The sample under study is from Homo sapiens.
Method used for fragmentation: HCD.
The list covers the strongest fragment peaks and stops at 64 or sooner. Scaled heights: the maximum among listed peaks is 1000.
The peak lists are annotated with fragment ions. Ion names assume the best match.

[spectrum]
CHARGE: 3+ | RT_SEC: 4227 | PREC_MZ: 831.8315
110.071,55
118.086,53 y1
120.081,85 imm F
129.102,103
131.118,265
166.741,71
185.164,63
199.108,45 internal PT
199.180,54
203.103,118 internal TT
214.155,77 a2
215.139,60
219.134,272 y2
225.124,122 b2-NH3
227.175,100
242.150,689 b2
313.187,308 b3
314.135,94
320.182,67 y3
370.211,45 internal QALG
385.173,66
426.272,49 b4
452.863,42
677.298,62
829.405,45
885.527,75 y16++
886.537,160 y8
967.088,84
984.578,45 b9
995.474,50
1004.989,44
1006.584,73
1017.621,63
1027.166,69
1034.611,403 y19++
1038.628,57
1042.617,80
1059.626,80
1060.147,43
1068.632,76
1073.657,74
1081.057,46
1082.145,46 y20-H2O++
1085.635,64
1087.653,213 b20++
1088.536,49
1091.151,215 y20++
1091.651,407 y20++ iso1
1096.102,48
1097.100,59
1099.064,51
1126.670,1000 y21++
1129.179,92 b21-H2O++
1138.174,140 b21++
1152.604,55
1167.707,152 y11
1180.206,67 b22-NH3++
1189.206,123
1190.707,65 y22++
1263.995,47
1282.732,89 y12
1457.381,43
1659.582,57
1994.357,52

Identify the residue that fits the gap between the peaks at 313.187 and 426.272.
Subtraction gives 113.085, which matches the residue mass of leucine or isoleucine (L/I) (113.084).

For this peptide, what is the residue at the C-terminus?
V (valine).

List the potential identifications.
LQALGLQLFVKDPALRLPTVTTV, 0.99